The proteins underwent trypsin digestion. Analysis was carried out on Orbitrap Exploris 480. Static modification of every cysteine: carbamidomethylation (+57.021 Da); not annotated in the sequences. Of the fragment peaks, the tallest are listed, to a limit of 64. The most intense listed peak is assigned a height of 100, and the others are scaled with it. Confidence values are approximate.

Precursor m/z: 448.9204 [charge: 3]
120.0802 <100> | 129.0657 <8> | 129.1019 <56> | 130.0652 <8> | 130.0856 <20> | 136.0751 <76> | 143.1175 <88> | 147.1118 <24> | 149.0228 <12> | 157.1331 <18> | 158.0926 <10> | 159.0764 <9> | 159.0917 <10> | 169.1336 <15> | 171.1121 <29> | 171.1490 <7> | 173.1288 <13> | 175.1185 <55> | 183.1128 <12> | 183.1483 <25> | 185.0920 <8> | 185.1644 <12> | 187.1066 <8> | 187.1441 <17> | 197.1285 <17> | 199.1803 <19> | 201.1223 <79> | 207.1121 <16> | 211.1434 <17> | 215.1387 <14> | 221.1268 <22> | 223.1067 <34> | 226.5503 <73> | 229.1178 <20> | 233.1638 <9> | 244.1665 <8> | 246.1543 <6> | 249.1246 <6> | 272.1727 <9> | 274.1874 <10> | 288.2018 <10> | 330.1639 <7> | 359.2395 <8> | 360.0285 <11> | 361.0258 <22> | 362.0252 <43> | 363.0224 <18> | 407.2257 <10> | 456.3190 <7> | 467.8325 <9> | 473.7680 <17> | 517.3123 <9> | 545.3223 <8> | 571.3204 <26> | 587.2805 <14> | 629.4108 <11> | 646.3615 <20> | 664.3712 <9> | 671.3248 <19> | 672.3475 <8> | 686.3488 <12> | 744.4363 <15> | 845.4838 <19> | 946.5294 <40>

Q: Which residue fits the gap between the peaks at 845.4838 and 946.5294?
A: The peaks are 101.0456 apart, matching threonine (T) with residue mass 101.0477.

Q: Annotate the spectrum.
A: {"y_1": 175.1185, "y_2": 274.1874, "y_5": 629.4108, "y_6": 744.4363, "y_7": 845.4838, "y_8": 946.5294, "y_8++": 473.7680, "b_2": 171.1121, "y_1-NH3": 158.0926, "a_2": 143.1175, "internal DIT": 330.1639}

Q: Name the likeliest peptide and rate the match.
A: AVDITTDLNKVR
Confidence: 0.99
Other possibilities: none

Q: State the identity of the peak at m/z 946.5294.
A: It is y_8 at m/z 946.5294: the last 8 residues (TTDLNKVR), charge 1+.

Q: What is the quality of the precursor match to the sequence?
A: Using the theoretical m/z of 448.9209, one obtains an error of -1.1 ppm.